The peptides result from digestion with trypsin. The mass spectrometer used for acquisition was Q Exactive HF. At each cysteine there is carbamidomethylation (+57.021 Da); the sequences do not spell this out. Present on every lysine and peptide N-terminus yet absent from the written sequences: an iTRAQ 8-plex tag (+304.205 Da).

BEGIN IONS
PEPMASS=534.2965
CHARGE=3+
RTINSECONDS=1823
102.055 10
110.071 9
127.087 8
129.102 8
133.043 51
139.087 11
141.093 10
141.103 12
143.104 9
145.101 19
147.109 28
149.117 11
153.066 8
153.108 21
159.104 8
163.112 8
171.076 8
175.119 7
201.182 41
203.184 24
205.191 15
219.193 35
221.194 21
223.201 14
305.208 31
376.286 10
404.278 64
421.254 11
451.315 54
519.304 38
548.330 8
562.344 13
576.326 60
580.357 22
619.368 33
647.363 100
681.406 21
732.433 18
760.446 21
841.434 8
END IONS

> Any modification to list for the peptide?
None.

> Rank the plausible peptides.
* VDGALCTEK 0.99

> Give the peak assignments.
Imm-E 102.055
Imm-C(cam) 133.043
intact tag 305.208
a1 376.286
b1 404.278
y1 451.315
b2 519.304
a3 548.330
y2-H2O 562.344
b3 576.326
y2 580.357
a4 619.368
b4 647.363
y3 681.406
b5 760.446
y4 841.434